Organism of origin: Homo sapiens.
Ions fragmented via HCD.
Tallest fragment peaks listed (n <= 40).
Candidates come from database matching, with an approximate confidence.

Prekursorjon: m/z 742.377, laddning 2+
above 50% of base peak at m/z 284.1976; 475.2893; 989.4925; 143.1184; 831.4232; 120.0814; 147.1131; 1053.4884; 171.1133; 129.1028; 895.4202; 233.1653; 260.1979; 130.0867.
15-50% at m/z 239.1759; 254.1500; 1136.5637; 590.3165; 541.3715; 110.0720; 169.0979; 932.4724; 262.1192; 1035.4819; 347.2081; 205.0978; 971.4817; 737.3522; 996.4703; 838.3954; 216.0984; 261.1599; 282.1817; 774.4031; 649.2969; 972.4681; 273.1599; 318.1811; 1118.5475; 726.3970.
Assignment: GLIFGTGTM[Oxidation]DSQIK (0.99)
PTMs: oxidation on M9
Molecular formula: C64H106N16O22S
Monoisotopic mass: 1482.7388 Da
Explained intensity: 76%
Organism: Homo sapiens
Fragment matches:
- 120.08: immonium F
- 129.10: y1-18
- 130.09: y1-17
- 143.12: a2
- 147.11: y1
- 171.11: b2
- 205.10: int(FG)
- 216.10: int(SQ)
- 233.17: int(IF-28)
- 260.20: y2
- 261.16: int(IF)
- 284.20: b3
- 318.18: int(IFG)
- 475.29: y4
- 590.32: y5
- 737.35: y6
- 774.40: y7-64
- 831.42: y8-64
- 838.40: y7
- 895.42: y8
- 932.47: y9-64
- 989.49: y10-64
- 996.47: y9
- 1035.48: y10-18
- 1053.49: y10
- 1136.56: y11-64